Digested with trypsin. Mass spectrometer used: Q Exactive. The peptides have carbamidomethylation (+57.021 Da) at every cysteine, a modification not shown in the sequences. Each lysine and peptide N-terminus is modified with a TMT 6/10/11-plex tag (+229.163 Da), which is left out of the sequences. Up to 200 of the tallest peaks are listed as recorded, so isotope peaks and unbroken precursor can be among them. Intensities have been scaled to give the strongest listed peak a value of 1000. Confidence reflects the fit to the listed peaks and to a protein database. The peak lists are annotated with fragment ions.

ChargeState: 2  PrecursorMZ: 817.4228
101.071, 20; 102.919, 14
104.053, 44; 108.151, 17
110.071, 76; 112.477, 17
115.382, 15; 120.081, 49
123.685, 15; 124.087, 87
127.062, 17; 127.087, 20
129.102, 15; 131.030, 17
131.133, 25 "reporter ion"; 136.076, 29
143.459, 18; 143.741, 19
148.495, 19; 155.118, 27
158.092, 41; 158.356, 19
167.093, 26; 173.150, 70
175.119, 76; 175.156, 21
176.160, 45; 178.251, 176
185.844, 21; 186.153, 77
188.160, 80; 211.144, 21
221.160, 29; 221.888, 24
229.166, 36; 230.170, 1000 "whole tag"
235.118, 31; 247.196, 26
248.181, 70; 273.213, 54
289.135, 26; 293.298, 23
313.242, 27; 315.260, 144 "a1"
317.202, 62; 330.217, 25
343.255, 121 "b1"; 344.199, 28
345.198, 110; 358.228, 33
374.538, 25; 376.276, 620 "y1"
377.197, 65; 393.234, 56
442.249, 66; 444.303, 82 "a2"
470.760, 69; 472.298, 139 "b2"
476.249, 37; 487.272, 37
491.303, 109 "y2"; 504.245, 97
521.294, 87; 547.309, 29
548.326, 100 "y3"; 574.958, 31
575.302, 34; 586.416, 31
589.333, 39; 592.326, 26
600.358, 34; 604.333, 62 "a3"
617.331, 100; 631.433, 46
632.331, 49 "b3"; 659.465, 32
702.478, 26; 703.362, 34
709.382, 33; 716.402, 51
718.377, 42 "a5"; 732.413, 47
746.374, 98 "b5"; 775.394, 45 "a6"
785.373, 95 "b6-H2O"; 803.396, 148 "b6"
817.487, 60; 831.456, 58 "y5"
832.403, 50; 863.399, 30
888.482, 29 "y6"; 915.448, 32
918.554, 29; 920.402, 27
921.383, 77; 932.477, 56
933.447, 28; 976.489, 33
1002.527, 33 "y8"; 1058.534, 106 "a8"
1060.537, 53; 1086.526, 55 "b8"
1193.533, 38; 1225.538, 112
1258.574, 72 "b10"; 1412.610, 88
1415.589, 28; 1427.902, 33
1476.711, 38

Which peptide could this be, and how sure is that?
LECGGGPWGN[Deamidated]K (high, 99%)

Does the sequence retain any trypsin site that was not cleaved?
Missed sites: 0.

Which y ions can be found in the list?
y1, y2, y3, y5, y6 and y8.